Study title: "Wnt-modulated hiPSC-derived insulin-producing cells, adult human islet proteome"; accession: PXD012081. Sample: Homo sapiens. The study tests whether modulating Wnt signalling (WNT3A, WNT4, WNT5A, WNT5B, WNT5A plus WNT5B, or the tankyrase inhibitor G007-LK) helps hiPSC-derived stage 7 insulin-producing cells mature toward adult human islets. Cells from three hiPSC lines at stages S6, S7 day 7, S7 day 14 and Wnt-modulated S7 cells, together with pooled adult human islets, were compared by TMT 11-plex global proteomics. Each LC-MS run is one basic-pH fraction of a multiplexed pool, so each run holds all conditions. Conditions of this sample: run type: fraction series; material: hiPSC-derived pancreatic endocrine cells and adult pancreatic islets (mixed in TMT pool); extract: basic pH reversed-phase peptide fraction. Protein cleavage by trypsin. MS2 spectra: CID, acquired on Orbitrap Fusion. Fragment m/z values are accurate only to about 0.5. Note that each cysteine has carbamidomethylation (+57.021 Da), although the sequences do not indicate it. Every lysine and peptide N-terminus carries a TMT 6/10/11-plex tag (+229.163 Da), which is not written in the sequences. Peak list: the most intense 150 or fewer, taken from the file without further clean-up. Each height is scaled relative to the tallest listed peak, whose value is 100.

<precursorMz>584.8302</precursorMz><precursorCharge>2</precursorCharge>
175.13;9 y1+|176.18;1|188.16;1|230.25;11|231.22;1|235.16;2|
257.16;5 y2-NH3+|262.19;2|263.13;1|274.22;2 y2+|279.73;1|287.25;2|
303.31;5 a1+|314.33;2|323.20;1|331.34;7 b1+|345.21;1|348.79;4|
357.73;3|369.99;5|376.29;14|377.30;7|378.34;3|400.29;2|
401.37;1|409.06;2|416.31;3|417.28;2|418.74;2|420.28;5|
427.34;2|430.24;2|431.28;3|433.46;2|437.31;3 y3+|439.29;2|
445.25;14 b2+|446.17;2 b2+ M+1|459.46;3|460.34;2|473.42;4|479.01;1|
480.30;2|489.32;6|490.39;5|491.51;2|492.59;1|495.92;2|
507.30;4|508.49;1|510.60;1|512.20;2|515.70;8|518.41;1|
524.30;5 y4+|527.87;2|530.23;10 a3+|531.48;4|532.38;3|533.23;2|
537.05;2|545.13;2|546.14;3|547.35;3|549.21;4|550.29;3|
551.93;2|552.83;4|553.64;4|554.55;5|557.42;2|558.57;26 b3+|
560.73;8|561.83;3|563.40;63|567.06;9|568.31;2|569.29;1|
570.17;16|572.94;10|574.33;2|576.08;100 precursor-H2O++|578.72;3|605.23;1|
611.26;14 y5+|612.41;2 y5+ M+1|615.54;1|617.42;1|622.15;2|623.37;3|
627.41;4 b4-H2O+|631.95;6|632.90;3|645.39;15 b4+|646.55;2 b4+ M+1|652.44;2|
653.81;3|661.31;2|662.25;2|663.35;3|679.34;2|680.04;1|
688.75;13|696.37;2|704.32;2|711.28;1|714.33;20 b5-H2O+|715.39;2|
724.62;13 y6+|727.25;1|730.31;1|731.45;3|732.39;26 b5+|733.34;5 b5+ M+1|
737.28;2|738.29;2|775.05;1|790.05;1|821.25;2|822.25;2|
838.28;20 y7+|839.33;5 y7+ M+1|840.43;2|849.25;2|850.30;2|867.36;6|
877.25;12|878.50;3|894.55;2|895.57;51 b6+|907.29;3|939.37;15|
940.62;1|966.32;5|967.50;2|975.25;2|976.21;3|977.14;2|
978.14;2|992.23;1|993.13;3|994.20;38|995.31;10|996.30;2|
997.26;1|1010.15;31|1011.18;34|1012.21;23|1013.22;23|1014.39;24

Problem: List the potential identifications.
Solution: TNISSYVR, very strong, 99%

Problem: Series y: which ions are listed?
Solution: y1, y2, y3, y4, y5, y6 and y7.

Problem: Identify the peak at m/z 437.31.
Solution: What appears at m/z 437.31 is y3+, namely the last 3 residues (YVR), charge 1+.

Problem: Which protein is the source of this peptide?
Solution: Phosphatidate phosphatase LPIN1 (LPIN1, Q14693), residues 834 to 841.